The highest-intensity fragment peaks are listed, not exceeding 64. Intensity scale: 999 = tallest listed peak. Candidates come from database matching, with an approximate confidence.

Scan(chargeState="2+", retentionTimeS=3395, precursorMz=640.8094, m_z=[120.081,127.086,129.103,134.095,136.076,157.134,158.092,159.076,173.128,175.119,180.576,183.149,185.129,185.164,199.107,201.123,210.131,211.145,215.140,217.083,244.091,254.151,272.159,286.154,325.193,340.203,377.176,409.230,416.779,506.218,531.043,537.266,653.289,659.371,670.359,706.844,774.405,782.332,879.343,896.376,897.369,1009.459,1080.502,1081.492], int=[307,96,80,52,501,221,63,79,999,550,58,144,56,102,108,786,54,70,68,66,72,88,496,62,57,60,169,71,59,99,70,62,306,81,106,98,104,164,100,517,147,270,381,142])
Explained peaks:
y1	175.119
y3	377.176
y4	506.218
y5	653.289
y6	782.332
y7	896.376
y8	1009.459
y9	1080.502
b2	201.123
b3	272.159
y1-NH3	158.092
y7-NH3	879.343
b3-H2O	254.151
a2	173.128
int LA-CO	157.134
int LA	185.129
int ES	217.083
int NE	244.091
F immonium	120.081
Leading candidate: SLALNEFESDR (confidence 0.99)
PTMs: none
Theoretical neutral mass: 1279.6044 Da
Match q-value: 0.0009
Observed mass: 1279.604 Da

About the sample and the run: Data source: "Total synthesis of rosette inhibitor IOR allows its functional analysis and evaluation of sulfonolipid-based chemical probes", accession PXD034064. The digesting enzyme was trypsin.